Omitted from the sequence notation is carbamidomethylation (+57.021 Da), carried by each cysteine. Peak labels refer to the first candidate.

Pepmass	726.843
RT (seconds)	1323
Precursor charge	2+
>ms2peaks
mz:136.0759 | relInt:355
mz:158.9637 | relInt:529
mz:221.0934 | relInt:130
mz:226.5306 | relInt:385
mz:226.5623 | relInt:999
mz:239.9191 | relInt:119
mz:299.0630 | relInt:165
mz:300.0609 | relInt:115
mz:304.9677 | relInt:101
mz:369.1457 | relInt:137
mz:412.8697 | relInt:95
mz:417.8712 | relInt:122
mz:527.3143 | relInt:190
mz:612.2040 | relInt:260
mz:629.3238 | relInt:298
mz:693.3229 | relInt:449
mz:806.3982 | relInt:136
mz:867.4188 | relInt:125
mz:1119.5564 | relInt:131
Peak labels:
m/z 693.3229: y6
m/z 806.3982: y7
m/z 221.0934: b2
m/z 629.3238: y6-CH4SO
m/z 136.0759: immonium Y
Assignment: YGNPSQLPSSM[Oxidation]QK, 0.90
Molecular formula: C61H97N17O22S | Monoisotopic mass: 1451.6715 Da | Share of listed intensity explained: 28%

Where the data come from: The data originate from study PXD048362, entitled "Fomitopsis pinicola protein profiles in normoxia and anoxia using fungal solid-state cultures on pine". The analysed material came from Fomitopsis pinicola. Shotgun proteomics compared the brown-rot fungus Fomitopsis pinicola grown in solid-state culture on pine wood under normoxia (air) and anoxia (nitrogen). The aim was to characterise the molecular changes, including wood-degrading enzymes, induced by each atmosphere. The protease here was trypsin. Note that the instrument was Orbitrap Exploris 480.